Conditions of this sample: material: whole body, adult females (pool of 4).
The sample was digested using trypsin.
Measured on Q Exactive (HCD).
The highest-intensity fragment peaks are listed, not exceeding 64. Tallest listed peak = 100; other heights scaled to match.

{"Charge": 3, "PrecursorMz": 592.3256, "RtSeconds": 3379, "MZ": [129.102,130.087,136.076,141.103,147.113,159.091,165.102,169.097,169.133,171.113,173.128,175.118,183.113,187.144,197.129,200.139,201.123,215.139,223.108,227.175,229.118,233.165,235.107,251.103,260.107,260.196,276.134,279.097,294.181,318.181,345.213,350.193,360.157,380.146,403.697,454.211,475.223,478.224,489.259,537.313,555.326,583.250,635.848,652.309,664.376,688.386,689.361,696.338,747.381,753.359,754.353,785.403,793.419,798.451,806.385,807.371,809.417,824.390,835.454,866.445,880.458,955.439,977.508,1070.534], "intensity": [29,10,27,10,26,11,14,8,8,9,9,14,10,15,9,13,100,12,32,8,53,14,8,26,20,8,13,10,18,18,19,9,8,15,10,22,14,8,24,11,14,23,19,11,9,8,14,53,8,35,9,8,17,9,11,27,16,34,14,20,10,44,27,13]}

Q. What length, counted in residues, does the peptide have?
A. A total of 15 residues.

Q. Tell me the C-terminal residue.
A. K, that is, lysine.

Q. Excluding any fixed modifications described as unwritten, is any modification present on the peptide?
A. No, nothing to report.

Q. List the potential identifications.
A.
- FQTKPPVPAFDLWTK - 99%

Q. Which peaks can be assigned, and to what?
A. 129.102 (y1-H2O+); 130.087 (y1-NH3+); 147.113 (y1+); 159.091 (W immonium); 276.134 (b2+); 350.193 (b6++); 360.157 (b3-NH3+); 489.259 (y8++); 635.848 (y11++); 798.451 (b7+); 809.417 (y6+); 880.458 (y7+); 977.508 (y8+)
Apparently also in the isolation window: DLMQLEC[+57.0215]FK, 2+, precursor 592.28. Ions: 229.118 (b2+); 294.181 (y2+); 454.211 (y3+); 583.250 (y4+); 696.338 (y5+); 955.439 (y7+)